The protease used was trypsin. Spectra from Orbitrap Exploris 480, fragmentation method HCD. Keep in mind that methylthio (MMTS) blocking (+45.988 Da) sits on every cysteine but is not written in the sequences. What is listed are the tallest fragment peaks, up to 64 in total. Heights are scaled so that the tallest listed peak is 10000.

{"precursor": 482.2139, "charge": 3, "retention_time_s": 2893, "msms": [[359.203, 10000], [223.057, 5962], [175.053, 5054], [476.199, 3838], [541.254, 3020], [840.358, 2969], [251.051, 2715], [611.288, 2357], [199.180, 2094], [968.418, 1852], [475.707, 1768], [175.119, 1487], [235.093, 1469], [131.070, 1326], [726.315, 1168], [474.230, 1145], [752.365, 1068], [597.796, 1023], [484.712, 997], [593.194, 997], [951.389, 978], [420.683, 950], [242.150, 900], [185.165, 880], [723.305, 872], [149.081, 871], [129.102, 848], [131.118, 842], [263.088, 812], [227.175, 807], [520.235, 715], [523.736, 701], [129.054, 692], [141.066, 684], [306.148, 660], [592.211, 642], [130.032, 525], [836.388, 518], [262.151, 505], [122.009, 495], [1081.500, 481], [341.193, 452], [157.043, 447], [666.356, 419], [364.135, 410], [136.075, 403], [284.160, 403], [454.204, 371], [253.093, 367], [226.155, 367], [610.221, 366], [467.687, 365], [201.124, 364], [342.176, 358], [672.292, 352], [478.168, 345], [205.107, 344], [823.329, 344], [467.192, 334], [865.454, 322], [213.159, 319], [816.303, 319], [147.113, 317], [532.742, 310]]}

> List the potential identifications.
TCLLQNDHDPSR
Estimated probability: 0.99

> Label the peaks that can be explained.
175.119 y(1); 199.180 int LL-CO; 223.057 a(2); 227.175 int LL; 235.093 int CL-CO; 242.150 int LQ; 251.051 b(2); 253.093 int DH; 262.151 y(2); 263.088 int CL; 306.148 y(5)²⁺; 341.193 y(3)-H2O; 342.176 y(3)-NH3; 359.203 y(3); 364.135 b(3); 420.683 y(7)²⁺; 474.230 y(4); 475.707 y(8)-H2O²⁺; 476.199 y(8)-NH3²⁺; 484.712 y(8)²⁺; 532.742 y(9)-NH3²⁺; 541.254 y(9)²⁺; 597.796 y(10)²⁺; 611.288 y(5); 672.292 y(11)²⁺; 726.315 y(6); 823.329 y(7)-NH3; 840.358 y(7); 951.389 y(8)-NH3; 968.418 y(8); 1081.500 y(9)

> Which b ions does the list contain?
b2 and b3.